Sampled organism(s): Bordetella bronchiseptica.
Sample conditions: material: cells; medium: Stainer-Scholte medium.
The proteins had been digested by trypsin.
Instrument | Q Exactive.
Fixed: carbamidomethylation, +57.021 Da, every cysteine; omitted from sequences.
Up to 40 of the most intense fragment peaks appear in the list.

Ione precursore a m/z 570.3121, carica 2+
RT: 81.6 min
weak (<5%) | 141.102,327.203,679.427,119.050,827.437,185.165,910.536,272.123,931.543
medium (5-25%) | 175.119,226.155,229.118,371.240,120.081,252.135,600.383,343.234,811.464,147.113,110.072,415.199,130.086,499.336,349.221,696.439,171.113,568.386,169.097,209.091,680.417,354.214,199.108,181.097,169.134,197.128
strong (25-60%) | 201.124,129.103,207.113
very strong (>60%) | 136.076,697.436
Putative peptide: QAIAANPEIGR
Chance of being right: 0.60
Not ruled out: none found
Observed mass: 1138.610 Da
Peaks accounted for: [(175.119, "y1+"), (827.437, "y8+")]
Probable co-eluting peptide: DLVDGAPKPVK, charge 2, m/z 569.83; its peaks: y1+ 147.113, b2+ 229.118, y3+ 343.234, y7+ 696.439, y8+ 811.464, y9+ 910.536